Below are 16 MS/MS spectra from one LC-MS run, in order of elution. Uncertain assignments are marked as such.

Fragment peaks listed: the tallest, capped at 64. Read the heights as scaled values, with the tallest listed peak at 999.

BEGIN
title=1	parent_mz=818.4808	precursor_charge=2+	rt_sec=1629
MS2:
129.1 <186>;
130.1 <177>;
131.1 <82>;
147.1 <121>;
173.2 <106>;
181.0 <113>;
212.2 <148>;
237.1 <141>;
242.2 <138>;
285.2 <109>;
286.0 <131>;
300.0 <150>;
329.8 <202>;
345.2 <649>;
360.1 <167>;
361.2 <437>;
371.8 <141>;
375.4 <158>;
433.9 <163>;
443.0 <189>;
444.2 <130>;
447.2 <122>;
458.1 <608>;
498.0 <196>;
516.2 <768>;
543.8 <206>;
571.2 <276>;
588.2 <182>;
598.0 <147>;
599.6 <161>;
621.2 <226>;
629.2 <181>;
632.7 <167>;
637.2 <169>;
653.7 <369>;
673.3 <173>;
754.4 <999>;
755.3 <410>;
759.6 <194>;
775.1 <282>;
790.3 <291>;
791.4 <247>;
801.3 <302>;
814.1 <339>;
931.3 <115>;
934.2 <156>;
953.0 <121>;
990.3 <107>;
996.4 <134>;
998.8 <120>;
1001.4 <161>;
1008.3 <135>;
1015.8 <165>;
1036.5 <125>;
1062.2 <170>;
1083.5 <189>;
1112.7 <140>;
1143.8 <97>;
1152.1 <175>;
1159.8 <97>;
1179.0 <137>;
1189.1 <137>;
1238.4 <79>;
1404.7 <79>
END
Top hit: none found

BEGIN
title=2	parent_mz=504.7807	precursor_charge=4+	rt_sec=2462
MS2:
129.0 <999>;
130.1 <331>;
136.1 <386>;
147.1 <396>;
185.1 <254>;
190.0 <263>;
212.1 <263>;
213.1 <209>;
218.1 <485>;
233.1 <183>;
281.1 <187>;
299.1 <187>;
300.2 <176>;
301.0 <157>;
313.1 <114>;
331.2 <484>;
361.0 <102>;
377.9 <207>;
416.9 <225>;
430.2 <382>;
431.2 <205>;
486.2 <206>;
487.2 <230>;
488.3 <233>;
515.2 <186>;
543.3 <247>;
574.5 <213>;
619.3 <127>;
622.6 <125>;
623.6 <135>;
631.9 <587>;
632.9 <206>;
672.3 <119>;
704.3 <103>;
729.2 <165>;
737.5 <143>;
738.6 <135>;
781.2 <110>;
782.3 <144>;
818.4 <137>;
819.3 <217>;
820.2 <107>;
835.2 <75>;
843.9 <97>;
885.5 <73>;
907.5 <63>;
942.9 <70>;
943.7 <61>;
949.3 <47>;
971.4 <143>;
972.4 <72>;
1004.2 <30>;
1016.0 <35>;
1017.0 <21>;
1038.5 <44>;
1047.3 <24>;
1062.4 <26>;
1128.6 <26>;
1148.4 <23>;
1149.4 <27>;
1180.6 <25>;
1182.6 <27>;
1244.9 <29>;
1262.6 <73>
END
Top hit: YKELGEKLADDPNIVIAK
Estimated confidence: good, 90%
Close rivals: none close
Modifications: none
Share of listed intensity explained: 44%
Cleavages seen: 7 of 17
Interpreted peaks: 129.0 [y1-H2O], 631.9 [b11^2], 218.1 [y2], 331.2 [y3], 147.1 [y1], 136.1 [immonium Y], 430.2 [y4], 543.3 [y5], 574.5 [b10^2], 377.9 [y7^2], 737.5 [b13^2], 313.1 [y3-H2O], 704.3 [y13-H2O^2], 843.9 [b15^2], 1262.6 [b11], 1038.5 [y10-NH3]

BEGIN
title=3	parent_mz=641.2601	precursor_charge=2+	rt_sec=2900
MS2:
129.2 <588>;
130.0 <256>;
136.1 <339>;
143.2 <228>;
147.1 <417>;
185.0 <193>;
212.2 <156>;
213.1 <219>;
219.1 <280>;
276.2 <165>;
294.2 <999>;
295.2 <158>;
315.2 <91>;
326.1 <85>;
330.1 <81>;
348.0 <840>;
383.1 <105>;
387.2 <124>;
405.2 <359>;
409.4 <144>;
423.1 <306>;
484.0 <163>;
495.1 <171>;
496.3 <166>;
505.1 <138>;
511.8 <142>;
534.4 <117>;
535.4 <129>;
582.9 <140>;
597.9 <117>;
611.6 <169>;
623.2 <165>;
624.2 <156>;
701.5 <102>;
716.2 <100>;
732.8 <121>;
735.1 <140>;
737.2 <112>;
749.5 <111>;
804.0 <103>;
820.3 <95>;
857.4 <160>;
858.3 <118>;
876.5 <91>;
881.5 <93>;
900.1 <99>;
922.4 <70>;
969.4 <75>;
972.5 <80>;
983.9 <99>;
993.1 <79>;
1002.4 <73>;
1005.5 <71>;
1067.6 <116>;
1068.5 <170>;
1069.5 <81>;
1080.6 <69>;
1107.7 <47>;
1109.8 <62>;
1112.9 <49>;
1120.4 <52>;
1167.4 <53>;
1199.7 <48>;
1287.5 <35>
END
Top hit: no confident match

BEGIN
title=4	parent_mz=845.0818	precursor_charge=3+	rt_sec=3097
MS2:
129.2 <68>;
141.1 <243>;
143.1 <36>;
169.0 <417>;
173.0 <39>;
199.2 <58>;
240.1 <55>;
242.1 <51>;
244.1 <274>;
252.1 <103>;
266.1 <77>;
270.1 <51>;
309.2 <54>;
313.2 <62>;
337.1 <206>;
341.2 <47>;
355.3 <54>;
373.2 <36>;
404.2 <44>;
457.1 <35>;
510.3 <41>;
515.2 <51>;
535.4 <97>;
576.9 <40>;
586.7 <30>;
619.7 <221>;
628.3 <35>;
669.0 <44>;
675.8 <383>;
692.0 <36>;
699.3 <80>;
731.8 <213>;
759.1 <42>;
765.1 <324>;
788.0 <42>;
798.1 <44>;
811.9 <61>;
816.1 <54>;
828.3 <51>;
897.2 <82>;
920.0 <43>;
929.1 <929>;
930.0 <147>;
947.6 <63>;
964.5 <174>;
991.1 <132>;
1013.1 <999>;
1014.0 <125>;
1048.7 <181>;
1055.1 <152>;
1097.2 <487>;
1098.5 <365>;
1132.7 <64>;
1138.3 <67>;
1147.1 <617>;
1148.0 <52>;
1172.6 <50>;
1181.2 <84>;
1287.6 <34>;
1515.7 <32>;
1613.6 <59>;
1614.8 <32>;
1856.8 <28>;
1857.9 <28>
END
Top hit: ATPAPAPAPEDDLDESEKALAAEPK
Estimated confidence: good, 95%
Close rivals: none close
Modifications: none
Share of listed intensity explained: 56%
Cleavages seen: 16 of 24
From protein: Elongation factor 1-gamma-B (eef1g-b, Q91375)
Position in protein: 251-275
Taxon: Xenopus laevis
Interpreted peaks: 1013.1 [y19^2], 929.1 [y17^2], 1097.2 [y21^2], 675.8 [y19^3], 244.1 [y2], 619.7 [y17^3], 731.8 [y21^3], 1048.7 [y20^2], 964.5 [y18^2], 252.1 [b3-H2O], 1181.2 [y23^2], 699.3 [y7], 129.2 [y1-H2O], 1132.7 [y22^2], 313.2 [a4], 816.1 [y15^2], 355.3 [y3-H2O], 242.1 [a3], 515.2 [y5], 270.1 [b3], 1172.6 [y11], 341.2 [b4], 920.0 [y17-H2O^2], 788.0 [y23^3], 173.0 [b2], 373.2 [y3], 692.0 [y13-H2O^2], 628.3 [y6], 1287.6 [y12], 1515.7 [y14], 1856.8 [y17], 1857.9 [y17 isotope]

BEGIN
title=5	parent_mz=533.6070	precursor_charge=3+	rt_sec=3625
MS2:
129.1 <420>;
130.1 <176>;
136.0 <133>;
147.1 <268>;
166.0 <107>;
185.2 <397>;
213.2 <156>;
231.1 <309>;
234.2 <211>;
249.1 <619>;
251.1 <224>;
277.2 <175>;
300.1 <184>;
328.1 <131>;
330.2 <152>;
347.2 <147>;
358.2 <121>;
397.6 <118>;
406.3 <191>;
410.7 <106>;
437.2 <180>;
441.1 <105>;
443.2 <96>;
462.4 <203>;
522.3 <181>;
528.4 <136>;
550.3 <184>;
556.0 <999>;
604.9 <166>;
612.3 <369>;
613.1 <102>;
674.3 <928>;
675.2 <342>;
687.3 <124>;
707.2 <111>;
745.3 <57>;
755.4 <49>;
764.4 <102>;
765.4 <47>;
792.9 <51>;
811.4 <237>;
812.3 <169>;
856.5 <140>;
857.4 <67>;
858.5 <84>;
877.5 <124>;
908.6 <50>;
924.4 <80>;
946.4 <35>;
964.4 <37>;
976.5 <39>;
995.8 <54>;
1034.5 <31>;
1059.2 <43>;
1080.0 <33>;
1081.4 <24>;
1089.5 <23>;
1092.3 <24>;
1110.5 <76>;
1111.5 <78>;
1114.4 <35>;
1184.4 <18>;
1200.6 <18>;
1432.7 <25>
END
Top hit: EFVIGELHPDDLSK
Estimated confidence: firm, 99%
Close rivals: none close
Modifications: none
Share of listed intensity explained: 50%
Cleavages seen: 10 of 13
From protein: Cytochrome b5 (cyb5a.L, Q6DE13)
Position in protein: 76-89
Taxon: Xenopus laevis
Interpreted peaks: 556.0 [y10^2], 674.3 [y6], 249.1 [a2], 129.1 [y1-H2O], 612.3 [y11^2], 147.1 [y1], 811.4 [y7], 234.2 [y2], 462.4 [y4], 406.3 [y7^2], 277.2 [b2], 330.2 [y3-NH3], 347.2 [y3], 358.2 [b3-H2O], 924.4 [y8], 1110.5 [y10]

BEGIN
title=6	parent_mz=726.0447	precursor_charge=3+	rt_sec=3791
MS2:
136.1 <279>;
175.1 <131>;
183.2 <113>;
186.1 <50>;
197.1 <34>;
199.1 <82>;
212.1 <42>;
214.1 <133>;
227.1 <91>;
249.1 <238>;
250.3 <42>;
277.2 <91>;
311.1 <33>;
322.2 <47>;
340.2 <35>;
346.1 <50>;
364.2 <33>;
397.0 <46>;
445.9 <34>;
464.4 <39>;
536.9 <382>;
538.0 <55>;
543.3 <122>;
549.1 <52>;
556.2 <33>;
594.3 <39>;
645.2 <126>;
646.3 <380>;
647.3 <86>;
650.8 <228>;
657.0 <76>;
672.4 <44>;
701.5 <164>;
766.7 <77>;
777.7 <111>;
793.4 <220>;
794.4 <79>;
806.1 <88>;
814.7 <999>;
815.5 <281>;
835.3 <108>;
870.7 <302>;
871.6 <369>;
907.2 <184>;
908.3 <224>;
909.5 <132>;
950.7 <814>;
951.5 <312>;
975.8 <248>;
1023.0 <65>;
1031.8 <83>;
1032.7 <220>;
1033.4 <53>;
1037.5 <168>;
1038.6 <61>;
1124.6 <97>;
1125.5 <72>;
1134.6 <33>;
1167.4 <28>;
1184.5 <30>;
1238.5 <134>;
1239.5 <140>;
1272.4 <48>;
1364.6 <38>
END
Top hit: IYSANPELTDGQIQAMLRR
Estimated confidence: firm, 99%
Close rivals: none close
Modifications: none
Share of listed intensity explained: 49%
Cleavages seen: 8 of 18
From protein: acetyl-CoA carboxylase (acaca.S, A0A1L8H7I7)
Position in protein: 2234-2252
Taxon: Xenopus laevis
Interpreted peaks: 814.7 [y14^2], 950.7 [y17^2], 536.9 [y9^2], 646.3 [y5 or b6], 871.6 [y15^2], 136.1 [immonium Y], 249.1 [a2], 907.2 [y16^2], 701.5 [y12^2], 175.1 [y1], 645.2 [b12^2 or y11^2], 543.3 [y14^3], 277.2 [b2], 1023.0 [y18-H2O^2], 549.1 [b5], 346.1 [b3-H2O], 594.3 [y10^2], 364.2 [b3]

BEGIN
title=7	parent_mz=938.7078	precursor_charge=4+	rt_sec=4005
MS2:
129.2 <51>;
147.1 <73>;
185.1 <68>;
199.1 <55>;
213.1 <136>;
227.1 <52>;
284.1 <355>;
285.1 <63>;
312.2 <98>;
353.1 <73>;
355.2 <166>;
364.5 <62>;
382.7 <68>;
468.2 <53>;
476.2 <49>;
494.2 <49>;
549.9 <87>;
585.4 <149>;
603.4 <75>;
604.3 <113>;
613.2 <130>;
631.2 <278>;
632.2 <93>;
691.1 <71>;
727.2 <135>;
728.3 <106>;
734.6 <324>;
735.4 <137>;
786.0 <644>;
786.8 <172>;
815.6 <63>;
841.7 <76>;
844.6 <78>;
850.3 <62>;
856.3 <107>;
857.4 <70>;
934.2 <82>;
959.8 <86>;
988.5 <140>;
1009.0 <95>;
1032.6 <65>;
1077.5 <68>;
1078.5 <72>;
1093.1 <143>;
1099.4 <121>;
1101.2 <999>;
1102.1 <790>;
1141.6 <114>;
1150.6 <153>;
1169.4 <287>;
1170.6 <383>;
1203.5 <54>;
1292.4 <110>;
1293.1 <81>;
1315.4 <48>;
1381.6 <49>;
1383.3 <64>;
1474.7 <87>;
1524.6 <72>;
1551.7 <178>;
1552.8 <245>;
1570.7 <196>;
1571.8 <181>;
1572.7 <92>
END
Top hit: LAEASREVQNAPDAVPEGSMEPPALDTSWVEATRK
Estimated confidence: good, 90%
Close rivals: none close
Modifications: none
Share of listed intensity explained: 50%
Cleavages seen: 14 of 34
Interpreted peaks: 1101.2 [y20^2], 786.0 [y14^2], 734.6 [y20^3], 1169.4 [b11], 1552.8 [y14-H2O], 1570.7 [y14], 1571.8 [y14 isotope], 1551.7 [b15], 1150.6 [y21^2], 585.4 [b11^2], 988.5 [y18^2], 727.2 [b14^2], 1141.6 [y21-H2O^2 or a11], 604.3 [y5], 1292.4 [y24^2], 856.3 [b8], 549.9 [b10^2], 959.8 [y17^2], 934.2 [precursor-H2O^4], 147.1 [y1], 691.1 [b13^2], 857.4 [b8 isotope], 1077.5 [y9], 185.1 [b2], 850.3 [y15^2], 1381.6 [b13]

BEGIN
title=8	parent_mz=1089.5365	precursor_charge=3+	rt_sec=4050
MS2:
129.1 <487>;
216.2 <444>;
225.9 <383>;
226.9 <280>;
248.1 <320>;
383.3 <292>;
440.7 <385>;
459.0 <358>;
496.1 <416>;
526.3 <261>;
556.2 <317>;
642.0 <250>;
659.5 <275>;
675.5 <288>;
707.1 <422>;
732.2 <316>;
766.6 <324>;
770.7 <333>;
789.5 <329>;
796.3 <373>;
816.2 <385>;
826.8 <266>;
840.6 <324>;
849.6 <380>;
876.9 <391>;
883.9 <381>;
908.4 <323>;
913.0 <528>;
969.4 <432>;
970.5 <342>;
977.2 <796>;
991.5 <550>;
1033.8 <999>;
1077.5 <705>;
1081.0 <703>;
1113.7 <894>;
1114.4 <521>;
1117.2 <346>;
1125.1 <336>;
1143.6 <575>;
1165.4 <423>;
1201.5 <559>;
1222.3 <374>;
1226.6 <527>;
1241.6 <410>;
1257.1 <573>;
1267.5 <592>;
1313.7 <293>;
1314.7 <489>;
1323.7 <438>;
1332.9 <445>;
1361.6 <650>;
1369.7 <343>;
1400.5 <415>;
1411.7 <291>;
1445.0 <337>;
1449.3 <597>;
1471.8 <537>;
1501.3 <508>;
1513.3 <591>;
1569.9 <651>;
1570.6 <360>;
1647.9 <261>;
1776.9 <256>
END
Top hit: KLEYTTGDETETPCQKELSPAELDNILTK
Estimated confidence: good, 90%
Close rivals: none close
Modifications: none
Share of listed intensity explained: 23%
Cleavages seen: 9 of 28
Interpreted peaks: 1033.8 [b18^2], 1113.7 [y10], 1077.5 [b19^2], 1569.9 [y28^2], 1267.5 [b11], 1513.3 [y27^2], 913.0 [b16^2], 129.1 [y1-H2O], 908.4 [b8], 248.1 [y2], 1313.7 [y12]

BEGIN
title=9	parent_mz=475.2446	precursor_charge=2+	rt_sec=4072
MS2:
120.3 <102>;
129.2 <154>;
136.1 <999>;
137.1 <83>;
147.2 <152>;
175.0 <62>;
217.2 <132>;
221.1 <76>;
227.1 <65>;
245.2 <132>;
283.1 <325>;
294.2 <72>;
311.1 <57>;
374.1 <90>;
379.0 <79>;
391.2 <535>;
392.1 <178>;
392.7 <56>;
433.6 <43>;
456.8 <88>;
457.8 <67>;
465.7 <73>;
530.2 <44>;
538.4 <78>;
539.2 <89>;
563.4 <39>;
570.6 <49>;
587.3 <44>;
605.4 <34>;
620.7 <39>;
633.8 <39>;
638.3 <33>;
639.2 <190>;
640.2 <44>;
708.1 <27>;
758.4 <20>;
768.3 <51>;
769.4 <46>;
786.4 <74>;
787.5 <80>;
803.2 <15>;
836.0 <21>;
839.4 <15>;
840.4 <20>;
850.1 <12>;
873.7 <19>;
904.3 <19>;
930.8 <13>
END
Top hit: YFTFPFK
Estimated confidence: firm, 98%
Close rivals: none close
Modifications: none
Share of listed intensity explained: 45%
Cleavages seen: 6 of 6
Interpreted peaks: 391.2 [y3], 283.1 [a2], 639.2 [y5], 392.1 [y3 isotope], 129.2 [y1-H2O], 147.2 [y1], 120.3 [immonium F], 374.1 [y3-NH3], 538.4 [y4], 786.4 [y6], 294.2 [y2], 311.1 [b2], 768.3 [y6-H2O], 640.2 [y5 isotope], 638.3 [b5-H2O]

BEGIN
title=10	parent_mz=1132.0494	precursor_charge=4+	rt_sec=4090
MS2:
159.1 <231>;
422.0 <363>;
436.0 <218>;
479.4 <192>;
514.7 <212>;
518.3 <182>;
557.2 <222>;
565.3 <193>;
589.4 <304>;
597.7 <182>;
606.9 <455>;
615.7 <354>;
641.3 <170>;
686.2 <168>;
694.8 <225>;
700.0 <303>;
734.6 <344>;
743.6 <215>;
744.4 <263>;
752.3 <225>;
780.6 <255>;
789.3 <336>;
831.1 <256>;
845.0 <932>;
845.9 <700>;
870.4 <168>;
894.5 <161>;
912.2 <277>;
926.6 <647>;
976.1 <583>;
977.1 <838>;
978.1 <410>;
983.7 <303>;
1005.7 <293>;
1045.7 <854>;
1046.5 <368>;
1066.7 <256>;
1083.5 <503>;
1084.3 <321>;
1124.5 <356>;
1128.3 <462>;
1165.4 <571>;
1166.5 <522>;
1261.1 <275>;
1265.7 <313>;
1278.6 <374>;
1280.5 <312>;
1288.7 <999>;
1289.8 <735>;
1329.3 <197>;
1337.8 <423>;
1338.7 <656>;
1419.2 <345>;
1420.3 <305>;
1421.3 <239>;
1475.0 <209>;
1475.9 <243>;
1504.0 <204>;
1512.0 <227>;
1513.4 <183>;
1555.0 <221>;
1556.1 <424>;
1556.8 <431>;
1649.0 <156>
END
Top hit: no reliable match

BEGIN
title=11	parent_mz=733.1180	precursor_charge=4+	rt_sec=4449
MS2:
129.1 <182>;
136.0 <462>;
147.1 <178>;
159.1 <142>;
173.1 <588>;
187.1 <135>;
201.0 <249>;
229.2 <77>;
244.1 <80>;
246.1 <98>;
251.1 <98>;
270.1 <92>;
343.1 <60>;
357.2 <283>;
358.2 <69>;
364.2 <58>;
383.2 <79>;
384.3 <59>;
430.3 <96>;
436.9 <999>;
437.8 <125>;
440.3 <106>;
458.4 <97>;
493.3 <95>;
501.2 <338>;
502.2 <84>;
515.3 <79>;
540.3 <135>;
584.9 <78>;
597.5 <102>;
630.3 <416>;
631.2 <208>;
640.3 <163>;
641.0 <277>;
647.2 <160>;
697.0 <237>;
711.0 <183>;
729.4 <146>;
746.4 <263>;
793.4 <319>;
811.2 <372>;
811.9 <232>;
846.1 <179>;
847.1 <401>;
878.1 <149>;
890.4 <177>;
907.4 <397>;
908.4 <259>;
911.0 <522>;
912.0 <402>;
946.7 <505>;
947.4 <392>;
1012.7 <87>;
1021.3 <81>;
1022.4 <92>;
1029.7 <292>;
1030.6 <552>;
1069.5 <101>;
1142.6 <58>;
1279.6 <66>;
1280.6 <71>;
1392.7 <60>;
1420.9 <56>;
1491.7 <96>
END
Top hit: MWEIAIQHALM[Oxidation]PVNPKGANDGSIQHR
Estimated confidence: speculative, 20%
Close rivals: M[Oxidation]WEIAIQHALMPVNPKGANDGSIQHR - speculative, 5%
Localization is not certain.
Interpreted peaks (first sequence): 1029.7 [y19^2], 641.0 [y18^3], 697.0 [y6], 811.9 [y7], 640.3 [y12^2 or y5], 729.4 [y20^3], 597.5 [b10^2]

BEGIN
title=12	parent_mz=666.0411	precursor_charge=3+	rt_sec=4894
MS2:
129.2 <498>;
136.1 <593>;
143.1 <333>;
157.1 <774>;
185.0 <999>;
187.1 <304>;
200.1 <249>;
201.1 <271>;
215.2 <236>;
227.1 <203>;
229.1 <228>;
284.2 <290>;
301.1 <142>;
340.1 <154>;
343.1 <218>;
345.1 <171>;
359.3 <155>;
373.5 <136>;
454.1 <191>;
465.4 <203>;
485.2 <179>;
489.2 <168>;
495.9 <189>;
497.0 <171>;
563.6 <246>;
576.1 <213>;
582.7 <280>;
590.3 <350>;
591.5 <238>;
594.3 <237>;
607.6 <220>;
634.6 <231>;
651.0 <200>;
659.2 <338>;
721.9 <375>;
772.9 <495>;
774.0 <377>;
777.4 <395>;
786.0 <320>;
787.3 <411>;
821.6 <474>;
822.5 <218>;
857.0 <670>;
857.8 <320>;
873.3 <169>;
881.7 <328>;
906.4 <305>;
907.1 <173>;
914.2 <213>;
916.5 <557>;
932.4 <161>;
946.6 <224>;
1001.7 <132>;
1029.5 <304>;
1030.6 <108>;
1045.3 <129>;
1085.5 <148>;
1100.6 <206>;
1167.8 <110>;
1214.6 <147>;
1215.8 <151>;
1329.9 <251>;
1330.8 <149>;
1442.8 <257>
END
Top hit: ALVAAQLDNAIEKELLER
Estimated confidence: firm, 99%
Close rivals: none close
Modifications: none
Share of listed intensity explained: 38%
Cleavages seen: 11 of 17
Interpreted peaks: 185.0 [b2], 157.1 [a2 or y1-H2O], 857.0 [y15^2], 916.5 [y7], 821.6 [y14^2], 787.3 [y6], 721.9 [y12^2], 659.2 [y5], 786.0 [y13^2], 906.4 [y16^2], 1029.5 [y8], 284.2 [b3], 1442.8 [y12], 607.6 [y10^2], 1100.6 [y9], 1214.6 [y10], 1030.6 [y8 isotope]

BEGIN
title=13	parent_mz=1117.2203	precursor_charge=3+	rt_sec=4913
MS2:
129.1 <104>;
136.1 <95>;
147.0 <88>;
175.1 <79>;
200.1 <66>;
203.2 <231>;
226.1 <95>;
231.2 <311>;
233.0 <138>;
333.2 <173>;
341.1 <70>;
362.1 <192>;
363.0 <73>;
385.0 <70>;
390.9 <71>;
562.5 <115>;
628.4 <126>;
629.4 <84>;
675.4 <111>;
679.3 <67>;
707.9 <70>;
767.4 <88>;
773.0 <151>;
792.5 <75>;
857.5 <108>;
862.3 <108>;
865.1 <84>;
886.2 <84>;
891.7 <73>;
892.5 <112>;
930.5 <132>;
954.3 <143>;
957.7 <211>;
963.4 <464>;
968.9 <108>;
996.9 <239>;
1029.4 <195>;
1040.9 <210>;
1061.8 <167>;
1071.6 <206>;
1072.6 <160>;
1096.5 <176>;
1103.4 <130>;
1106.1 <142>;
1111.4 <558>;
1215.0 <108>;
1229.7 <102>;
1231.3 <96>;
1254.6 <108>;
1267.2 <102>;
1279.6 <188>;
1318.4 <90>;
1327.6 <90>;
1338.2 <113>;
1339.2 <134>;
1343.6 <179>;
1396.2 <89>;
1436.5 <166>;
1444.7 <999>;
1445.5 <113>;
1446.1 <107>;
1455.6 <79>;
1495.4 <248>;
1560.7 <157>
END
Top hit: TEMTPEELQKREEEEFNTGPLSVLTQSVK
Estimated confidence: good, 90%
Close rivals: none close
Modifications: none
Share of listed intensity explained: 32%
Cleavages seen: 9 of 28
Interpreted peaks: 963.4 [y25^3], 231.2 [b2 or y4^2], 996.9 [y26^3], 1071.6 [y10], 362.1 [b3], 1279.6 [b22-H2O^2], 1343.6 [b11 or y13], 333.2 [y3], 1072.6 [y10 isotope], 1560.7 [y27^2], 1338.2 [b23^2], 892.5 [b23^3], 675.4 [y6], 129.1 [y1-H2O], 1229.7 [y12], 1396.2 [y24^2], 147.0 [y1], 1455.6 [b12-NH3], 707.9 [b17^3]

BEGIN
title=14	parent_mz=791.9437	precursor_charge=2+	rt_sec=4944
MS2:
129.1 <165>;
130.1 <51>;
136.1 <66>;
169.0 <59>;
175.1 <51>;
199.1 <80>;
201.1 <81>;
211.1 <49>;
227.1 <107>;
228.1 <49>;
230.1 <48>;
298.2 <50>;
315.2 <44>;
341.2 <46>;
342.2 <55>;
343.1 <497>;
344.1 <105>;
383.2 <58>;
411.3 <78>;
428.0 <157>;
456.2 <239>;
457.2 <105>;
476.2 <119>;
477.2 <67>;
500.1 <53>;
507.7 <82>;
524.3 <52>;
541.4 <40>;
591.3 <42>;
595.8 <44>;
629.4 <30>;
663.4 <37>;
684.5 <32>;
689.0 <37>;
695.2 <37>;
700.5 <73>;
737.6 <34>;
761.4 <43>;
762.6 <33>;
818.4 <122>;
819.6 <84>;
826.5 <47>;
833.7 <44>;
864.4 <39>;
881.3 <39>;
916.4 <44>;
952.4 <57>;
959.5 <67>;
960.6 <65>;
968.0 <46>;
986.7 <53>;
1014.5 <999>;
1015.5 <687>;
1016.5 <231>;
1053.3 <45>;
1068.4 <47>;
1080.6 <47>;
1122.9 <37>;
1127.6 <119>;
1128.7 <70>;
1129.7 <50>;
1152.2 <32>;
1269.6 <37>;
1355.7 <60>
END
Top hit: INDLLPVGAVDSLTR
Estimated confidence: firm, 99%
Close rivals: none close
Modifications: none
Share of listed intensity explained: 52%
Cleavages seen: 9 of 14
From protein: Leukocyte elastase inhibitor (serpinb6.L, Q7SYX2)
Position in protein: 144-158
Taxon: Xenopus laevis
Interpreted peaks: 1014.5 [y10], 1015.5 [y10 isotope], 343.1 [b3], 456.2 [b4], 818.4 [y8], 1127.6 [y11], 476.2 [y4], 507.7 [y10^2], 1128.7 [y11 isotope], 1355.7 [y13], 175.1 [y1], 211.1 [b2-NH3], 315.2 [a3], 761.4 [y7], 591.3 [y5], 541.4 [a5]

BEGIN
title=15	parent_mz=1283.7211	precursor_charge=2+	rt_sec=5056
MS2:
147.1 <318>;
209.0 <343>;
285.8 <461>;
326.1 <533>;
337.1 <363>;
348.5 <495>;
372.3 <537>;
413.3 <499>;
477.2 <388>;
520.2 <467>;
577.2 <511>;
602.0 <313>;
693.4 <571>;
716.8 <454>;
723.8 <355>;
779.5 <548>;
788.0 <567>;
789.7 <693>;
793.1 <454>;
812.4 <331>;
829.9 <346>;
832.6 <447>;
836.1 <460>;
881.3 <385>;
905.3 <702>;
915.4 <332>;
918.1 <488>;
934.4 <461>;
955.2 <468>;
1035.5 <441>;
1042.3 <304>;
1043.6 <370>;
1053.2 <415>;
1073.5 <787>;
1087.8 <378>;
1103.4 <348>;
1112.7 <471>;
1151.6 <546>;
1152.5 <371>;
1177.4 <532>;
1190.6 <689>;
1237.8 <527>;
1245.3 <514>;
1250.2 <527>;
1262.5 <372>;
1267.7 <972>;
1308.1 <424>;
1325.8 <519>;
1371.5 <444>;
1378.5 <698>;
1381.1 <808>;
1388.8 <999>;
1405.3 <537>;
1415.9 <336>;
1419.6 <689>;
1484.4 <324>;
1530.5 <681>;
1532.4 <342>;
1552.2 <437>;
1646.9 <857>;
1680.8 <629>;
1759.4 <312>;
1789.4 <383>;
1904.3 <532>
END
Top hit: unidentified

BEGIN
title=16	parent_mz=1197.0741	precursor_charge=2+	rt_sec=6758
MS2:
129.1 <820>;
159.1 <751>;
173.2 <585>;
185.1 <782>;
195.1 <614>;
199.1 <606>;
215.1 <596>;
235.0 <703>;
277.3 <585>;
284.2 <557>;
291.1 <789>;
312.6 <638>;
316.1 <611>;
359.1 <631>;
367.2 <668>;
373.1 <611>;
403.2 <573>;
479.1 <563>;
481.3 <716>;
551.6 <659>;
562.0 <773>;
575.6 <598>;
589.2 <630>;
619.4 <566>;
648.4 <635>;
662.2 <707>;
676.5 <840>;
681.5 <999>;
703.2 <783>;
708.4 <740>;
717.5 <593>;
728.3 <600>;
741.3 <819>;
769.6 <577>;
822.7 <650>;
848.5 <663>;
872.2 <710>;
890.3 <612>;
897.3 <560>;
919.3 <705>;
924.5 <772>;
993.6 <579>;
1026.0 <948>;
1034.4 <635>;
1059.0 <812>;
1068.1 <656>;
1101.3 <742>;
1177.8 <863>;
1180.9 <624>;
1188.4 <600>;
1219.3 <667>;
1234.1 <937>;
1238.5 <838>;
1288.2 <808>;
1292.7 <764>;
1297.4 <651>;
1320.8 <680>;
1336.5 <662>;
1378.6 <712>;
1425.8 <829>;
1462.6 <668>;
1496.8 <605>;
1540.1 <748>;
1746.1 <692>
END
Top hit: no peptide assigned

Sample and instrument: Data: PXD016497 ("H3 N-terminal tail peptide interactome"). The sample comes from Xenopus laevis. Sample conditions: material: egg extract; extract: biotinylated H3.3 N-terminal tail peptide pull-down, streptavidin beads. Proteolytic enzyme: trypsin. Recorded with HCD fragmentation (instrument: Orbitrap Fusion). Fragments were measured at unit resolution, so match them within 0.5 m/z.